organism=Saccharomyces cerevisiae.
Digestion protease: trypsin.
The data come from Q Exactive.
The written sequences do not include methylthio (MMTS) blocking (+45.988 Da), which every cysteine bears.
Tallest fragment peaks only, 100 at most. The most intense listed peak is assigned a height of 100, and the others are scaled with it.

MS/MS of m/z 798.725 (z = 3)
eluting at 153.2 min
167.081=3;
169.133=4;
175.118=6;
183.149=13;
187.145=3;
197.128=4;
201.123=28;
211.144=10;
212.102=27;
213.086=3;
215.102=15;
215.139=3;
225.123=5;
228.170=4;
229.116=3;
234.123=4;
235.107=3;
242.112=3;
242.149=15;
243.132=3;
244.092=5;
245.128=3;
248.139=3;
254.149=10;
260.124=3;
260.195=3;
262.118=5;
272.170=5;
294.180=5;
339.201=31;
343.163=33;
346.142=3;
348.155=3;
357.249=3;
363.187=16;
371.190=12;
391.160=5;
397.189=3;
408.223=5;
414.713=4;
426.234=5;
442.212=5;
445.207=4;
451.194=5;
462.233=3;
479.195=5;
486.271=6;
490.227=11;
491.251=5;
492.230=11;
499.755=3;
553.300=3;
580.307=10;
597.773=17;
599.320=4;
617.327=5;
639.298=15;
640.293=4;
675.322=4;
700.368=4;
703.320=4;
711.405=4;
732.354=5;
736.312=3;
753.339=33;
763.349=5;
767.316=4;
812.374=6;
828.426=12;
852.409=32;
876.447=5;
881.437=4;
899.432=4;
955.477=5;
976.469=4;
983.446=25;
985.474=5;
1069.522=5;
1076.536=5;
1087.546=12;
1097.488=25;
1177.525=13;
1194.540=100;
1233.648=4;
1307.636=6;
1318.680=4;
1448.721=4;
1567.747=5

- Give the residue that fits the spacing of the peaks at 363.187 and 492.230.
  The residue mass of glutamate (E) is 129.043, which matches the gap of 129.043.

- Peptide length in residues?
  The peptide is 21 residues long.

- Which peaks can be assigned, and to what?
  363.187: y3 +SEK; 492.230: y4 +E; 639.298: y5 +F; 753.339: y6 +N; 852.409: y7 +V; 983.446: y8 +M; 1097.488: y9 +N; 1194.540: y10 +P; 597.773: y10(2+); 1307.636: y11 +L; 215.102: b2 +VD; 343.163: b3 +Q; 490.227: b4 +F; 700.368: b6 +PL; 828.426: b7 +Q; 1087.546: b10 +STA; 736.312: y6-17; 1177.525: y10-17; 1069.522: b10-18; 462.233: a4; 183.149: PL-28 internal; 211.144: PL internal; 212.102: PN internal; 234.123: NF-28 internal; 242.112: STA-18 internal; 242.149: LQ internal; 244.092: DQ internal; 245.128: FP internal; 260.124: STA internal; 262.118: NF internal; 339.201: PLQ internal; 391.160: DQF internal; 426.234: PLQS internal; 442.212: PNMV internal; 486.271: QFPL internal; 703.320: PNMVNF internal

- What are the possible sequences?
  VDQFPLQSTALPNMVNFESEK - almost certain

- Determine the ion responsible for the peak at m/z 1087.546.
  The ion observed at m/z 1087.546 is b10. It represents the first 10 residues (VDQFPLQSTA), charge 1+.

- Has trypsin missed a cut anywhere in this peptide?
  No site was missed.